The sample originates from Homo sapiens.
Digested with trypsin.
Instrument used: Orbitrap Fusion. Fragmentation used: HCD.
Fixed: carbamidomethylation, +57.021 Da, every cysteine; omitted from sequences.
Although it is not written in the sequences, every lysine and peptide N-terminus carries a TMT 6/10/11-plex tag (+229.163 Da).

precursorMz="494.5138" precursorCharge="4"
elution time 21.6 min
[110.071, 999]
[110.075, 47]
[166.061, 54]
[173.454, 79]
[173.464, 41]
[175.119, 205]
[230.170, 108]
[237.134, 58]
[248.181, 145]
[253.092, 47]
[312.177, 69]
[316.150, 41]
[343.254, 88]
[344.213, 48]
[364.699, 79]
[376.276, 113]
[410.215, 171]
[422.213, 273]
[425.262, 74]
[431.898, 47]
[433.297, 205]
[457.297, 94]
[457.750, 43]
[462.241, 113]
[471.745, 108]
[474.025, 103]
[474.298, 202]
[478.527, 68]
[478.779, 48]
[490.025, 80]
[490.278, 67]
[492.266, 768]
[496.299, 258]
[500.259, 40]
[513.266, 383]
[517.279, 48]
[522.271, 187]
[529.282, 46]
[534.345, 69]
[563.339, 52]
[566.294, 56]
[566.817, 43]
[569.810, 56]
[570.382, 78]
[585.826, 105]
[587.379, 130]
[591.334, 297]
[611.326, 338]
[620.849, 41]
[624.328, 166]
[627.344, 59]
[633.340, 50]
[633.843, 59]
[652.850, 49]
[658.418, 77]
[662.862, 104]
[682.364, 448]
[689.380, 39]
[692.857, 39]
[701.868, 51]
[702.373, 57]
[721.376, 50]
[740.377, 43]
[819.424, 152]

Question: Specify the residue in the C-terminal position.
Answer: Arginine, written R.

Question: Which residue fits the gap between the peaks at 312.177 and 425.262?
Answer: Spacing 113.085 -> leucine or isoleucine (L/I), residue mass 113.084.

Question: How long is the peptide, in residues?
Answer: 15 residues in total.

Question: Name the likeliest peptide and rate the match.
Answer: FDVHDVTLHADAIHR - 99%

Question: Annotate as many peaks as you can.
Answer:
- imm(H), 110.071
- b2, 492.266
- y6, 682.364
- b7-H2O++, 513.266
- y5, 611.326
- b3, 591.334
- b5++, 422.213
- y4, 496.299
- y1, 175.119
- b7++, 522.271
- y7++, 410.215
- y11++, 624.328
- y7, 819.424
- y12+++, 462.241
- cleaved tag, 230.170
- b6++, 471.745
- b4++, 364.699
- y3, 425.262
- y2, 312.177
- int. VH, 237.134
- b8-H2O++, 569.810
- a3, 563.339
- y9++, 517.279
- b9+++, 431.898
- int. HD, 253.092
- y8-H2O++, 457.750
- y10++, 566.817
- b11++, 740.377
- int. DVT, 316.150
- y12++, 692.857

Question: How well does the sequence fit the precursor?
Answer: The calculated m/z comes out at 494.5141, for an error of -0.7 ppm.

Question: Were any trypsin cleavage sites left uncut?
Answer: No missed cleavages.

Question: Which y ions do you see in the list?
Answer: y1, y2, y3, y4, y5, y6, y7, y9, y10, y11 and y12.